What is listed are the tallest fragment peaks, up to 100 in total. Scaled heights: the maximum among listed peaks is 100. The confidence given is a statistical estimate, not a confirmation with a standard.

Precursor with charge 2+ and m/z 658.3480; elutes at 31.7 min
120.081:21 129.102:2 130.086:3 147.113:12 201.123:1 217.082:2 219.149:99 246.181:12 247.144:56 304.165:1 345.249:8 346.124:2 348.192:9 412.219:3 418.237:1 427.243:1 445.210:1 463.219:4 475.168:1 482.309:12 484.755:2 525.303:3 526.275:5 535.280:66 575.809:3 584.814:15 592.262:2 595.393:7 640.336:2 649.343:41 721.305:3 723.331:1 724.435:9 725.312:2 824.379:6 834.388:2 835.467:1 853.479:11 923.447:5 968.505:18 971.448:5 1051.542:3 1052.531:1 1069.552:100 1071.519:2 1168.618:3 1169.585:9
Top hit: FVTDEELHVVK
Posterior probability: 0.99
Molecular formula: C60H94N14O19; Explained intensity: 96%; Bond coverage: 10 of 10; Order not fixed by the main ion series: none
Fragment matches: 120.081 immonium F, 129.102 y1-18, 130.086 y1-17, 147.113 y1, 201.123 int(VT), 217.082 int(TD), 219.149 a2, 246.181 y2, 247.144 b2, 345.249 y3, 346.124 int(TDE), 348.192 b3, 418.237 y7-18^2+, 427.243 y7^2+, 445.210 b4-18, 463.219 b4, 475.168 int(TDEE), 482.309 y4, 484.755 y8^2+, 526.275 y9-18^2+, 535.280 y9^2+, 575.809 y10-18^2+, 584.814 y10^2+, 592.262 b5, 595.393 y5, 649.343 p-18^2+, 721.305 b6, 724.435 y6, 834.388 b7, 835.467 y7-18, 853.479 y7, 968.505 y8, 971.448 b8, 1051.542 y9-18, 1052.531 y9-17, 1069.552 y9, 1168.618 y10, 1169.585 b10

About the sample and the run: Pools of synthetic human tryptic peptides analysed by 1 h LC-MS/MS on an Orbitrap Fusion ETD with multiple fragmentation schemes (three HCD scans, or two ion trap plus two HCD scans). The sample: run type: standard. Peptide fragmentation: HCD. Material: synthetic peptides.